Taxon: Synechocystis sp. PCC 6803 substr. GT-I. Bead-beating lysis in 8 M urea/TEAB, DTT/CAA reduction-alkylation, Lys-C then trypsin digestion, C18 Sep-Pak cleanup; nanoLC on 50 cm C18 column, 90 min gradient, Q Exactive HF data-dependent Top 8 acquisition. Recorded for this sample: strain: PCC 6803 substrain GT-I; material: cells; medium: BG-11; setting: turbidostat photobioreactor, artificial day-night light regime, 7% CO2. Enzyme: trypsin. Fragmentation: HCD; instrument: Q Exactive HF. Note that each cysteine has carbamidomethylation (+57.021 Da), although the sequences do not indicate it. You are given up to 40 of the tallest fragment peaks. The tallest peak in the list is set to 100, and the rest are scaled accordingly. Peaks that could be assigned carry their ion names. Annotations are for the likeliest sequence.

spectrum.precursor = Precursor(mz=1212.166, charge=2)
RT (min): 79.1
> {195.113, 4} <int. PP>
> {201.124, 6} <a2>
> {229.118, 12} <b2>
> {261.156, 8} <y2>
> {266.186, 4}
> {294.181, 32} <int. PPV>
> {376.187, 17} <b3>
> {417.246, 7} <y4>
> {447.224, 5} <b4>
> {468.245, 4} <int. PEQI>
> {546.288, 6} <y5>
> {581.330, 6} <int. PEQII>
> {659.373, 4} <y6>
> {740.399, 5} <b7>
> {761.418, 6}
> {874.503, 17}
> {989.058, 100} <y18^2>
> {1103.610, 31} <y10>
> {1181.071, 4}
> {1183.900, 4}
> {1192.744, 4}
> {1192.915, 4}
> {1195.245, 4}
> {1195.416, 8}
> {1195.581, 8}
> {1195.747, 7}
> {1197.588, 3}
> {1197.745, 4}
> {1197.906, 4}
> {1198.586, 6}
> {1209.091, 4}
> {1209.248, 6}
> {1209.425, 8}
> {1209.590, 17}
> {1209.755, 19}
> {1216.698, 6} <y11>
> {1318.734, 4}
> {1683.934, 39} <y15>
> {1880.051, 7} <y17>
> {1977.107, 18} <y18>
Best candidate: DIFAPPVPEQIIPFSLIEGVNK
Confidence: 99%
Alternatives: none close
PTMs: none; Chemical formula: C115H179N25O32; Monoisotopic mass: 2422.3148 Da; Intensity explained: 69%; Taxon: Synechocystis sp.; Stretches of unproven order: D1-I2, P6-V7, P8-I11, P13-L16, G19-V20, N21-K22